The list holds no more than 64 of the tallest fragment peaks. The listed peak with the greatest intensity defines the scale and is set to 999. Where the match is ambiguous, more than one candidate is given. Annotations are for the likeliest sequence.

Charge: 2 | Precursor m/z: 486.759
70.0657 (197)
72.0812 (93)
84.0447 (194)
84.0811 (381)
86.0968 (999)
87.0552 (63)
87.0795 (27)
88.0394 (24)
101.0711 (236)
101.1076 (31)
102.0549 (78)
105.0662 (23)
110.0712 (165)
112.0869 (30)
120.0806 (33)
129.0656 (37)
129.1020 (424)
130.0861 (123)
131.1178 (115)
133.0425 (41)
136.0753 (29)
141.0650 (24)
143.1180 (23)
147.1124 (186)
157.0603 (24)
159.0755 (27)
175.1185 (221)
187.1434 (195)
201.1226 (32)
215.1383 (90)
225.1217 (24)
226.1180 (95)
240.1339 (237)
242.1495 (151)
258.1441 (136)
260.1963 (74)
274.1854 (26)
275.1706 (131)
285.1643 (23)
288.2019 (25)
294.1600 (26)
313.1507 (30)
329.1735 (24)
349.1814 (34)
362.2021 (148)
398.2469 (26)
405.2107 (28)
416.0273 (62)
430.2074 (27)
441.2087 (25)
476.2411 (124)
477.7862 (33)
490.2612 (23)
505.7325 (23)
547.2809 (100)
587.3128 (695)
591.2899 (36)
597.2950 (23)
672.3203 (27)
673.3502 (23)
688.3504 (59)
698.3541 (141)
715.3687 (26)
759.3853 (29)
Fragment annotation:
147.1124	y1 +K
275.1706	y3 +GA
362.2021	y4 +S
490.2612	y5 +Q
587.3128	y6 +P
294.1600	y6²⁺
715.3687	y7 +Q
258.1441	b3 +GSL
129.1020	y1-H2O
130.0861	y1-NH3
201.1226	y2-NH3
349.1814	y7-H2O²⁺
240.1339	b3-H2O
129.0656	int. GA
226.1180	int. QP
242.1495	int. LQ
313.1507	int. PQS
441.2087	int. QPQS
70.0657	immonium P
84.0447	immonium Q-NH3
84.0811	immonium K-NH3
86.0968	immonium L/I
101.0711	immonium Q
101.1076	immonium K
Call: GSLQPQSGAK (prob. 99%)
Modified residues: none
Formula: C40H69N13O15
Observed mass: 971.503 Da

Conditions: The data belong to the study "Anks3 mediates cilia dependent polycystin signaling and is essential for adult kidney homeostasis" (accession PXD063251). The sample was taken from Mus musculus. Experimental condition: strain: Pkd1 flox/flox; Pax8rtTA; TetOCre; material: primary kidney cell culture; extract: anti-Anks3 immunoprecipitate, 75 kDa gel band. Digested with trypsin. Mass spectrometer: Q Exactive Plus.